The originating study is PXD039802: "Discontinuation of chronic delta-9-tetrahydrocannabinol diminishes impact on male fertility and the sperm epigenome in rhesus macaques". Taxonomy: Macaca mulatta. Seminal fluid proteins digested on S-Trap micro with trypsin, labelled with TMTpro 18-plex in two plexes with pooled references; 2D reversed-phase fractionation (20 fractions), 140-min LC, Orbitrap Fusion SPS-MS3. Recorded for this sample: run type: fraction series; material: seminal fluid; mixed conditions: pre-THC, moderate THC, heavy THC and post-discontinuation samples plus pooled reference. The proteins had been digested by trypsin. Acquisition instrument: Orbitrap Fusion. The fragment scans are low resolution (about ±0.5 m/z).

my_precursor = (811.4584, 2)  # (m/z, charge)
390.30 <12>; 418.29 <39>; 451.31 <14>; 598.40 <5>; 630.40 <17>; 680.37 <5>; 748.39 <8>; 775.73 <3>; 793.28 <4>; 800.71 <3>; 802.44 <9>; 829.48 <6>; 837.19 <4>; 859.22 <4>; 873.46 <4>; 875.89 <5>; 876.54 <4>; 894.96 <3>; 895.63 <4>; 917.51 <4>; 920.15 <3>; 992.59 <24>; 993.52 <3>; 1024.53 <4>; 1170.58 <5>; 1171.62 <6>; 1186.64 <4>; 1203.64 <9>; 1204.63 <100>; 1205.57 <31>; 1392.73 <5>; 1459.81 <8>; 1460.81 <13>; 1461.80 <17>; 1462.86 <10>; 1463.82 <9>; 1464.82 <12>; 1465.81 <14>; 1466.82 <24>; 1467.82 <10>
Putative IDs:
1. [TMTpro]-IPDYSGSFK[TMTpro] | high, 99%
Precursor mass error: +0.9 ppm | Share of listed intensity explained: 58% | Bonds covered: 5 of 8
Fragment matches: 451.31: y1+ | 598.40: y2+ | 829.48: y5+ | 992.59: y6+ | 1204.63: y8+ | 418.29: b1+ | 630.40: b3+ | 1024.53: b7+ | 1171.62: b8+ | 1186.64: y8-H2O+ | 390.30: a1+ | 802.44: parent-H2O++ | 993.52: y6+ isotope | 1205.57: y8+ isotope